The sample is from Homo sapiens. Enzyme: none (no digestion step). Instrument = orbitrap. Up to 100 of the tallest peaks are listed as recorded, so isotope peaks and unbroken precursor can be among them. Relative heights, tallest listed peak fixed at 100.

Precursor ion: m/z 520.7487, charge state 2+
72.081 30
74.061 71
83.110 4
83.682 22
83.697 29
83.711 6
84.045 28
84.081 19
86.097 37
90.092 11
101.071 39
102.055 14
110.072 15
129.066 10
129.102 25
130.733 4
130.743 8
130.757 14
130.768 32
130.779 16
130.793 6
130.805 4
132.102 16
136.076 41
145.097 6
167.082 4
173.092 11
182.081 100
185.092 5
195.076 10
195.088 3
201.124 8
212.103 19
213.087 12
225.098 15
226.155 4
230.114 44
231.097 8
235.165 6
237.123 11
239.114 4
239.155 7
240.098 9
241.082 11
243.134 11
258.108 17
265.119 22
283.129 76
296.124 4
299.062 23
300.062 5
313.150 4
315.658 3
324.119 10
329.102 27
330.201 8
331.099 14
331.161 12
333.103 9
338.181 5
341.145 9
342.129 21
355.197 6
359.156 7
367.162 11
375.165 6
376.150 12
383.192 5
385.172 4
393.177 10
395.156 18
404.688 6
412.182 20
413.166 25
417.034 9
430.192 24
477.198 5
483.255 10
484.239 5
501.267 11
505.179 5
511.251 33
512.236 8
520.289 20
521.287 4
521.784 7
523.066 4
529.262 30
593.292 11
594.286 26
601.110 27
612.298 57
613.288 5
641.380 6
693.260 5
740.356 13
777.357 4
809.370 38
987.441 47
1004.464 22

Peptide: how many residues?
9 residues in total.

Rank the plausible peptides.
QETAVTQTY (very high)

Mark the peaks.
72.081 is imm. V, 74.061 is imm. T, 84.045 is imm. E-H2O, 101.071 is a1, 102.055 is imm. E, 136.076 is imm. Y, 145.097 is internal TA-CO, 173.092 is internal TA, 182.081 is y1, 201.124 is internal VT, 213.087 is internal ET-H2O, 230.114 is a2, 231.097 is internal ET, 240.098 is b2-H2O, 241.082 is b2-NH3, 258.108 is b2, 265.119 is y2-H2O, 283.129 is y2, 331.161 is a3, 341.145 is b3-H2O, 342.129 is b3-NH3, 359.156 is b3, 393.177 is y3-H2O, 412.182 is b4-H2O, 413.166 is b4-NH3, 430.192 is b4, 501.267 is a5, 511.251 is b5-H2O, 512.236 is y4, 529.262 is b5, 593.292 is y5-H2O, 612.298 is b6-H2O, 613.288 is b6-NH3, 740.356 is b7-H2O

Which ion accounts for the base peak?
m/z 182.081 corresponds to y1, i.e. the last residue (Y), charge 1+.

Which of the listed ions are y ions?
y1, y2 and y4.

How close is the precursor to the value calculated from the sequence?
m/z calculated: 520.7484. Resulting error: +0.6 ppm.

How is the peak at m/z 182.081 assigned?
Peak at m/z 182.081, assigned y1: the last residue (Y), charge 1+.